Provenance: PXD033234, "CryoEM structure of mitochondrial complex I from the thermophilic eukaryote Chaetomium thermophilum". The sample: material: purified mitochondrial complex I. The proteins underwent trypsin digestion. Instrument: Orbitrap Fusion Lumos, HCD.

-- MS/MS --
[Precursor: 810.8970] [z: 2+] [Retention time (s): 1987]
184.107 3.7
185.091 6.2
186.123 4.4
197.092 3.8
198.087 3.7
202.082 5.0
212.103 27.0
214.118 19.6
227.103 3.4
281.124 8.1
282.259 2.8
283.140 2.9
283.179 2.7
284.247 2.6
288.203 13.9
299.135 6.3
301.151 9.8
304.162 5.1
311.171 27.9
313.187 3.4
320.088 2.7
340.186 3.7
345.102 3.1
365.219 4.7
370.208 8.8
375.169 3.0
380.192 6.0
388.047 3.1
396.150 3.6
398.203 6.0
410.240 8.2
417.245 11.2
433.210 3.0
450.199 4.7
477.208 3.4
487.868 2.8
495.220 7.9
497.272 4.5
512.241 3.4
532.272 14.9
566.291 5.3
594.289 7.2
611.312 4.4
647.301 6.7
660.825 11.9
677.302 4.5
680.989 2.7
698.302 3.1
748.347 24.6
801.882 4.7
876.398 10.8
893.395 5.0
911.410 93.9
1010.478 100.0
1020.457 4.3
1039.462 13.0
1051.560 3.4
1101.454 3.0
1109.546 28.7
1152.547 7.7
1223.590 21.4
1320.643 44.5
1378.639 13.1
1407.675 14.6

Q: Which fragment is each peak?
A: 288.203 y2 +IR, 417.245 y3 +E, 532.272 y4 +D, 647.301 y5 +D, 748.347 y6 +T, 911.410 y7 +Y, 1010.478 y8 +V, 1109.546 y9 +V, 1223.590 y10 +N, 1320.643 y11 +P, 660.825 y11^2, 1407.675 y12 +S, 214.118 b2 +VN, 301.151 b3 +S, 398.203 b4 +P, 512.241 b5 +N, 611.312 b6 +V, 893.395 y7-H2O, 197.092 b2-NH3, 283.140 b3-H2O, 380.192 b4-H2O, 495.220 b5-NH3, 594.289 b6-NH3, 186.123 a2, 370.208 a4, 184.107 internal PN-CO, 185.091 internal SP, 202.082 internal NS, 212.103 internal PN, 281.124 internal NSP-H2O, 299.135 internal NSP, 311.171 internal PNV, 313.187 internal NVV, 410.240 internal PNVV

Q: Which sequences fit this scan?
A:
#1 VNSPNVVYTDDEIR 99%
Likely interfering peptide: QNPELYAQNC[Carbamidomethyl]LDR (2+, m/z 810.88): 677.302 y5, 876.398 y7, 1039.462 y8, 1152.547 y9, 1378.639 y11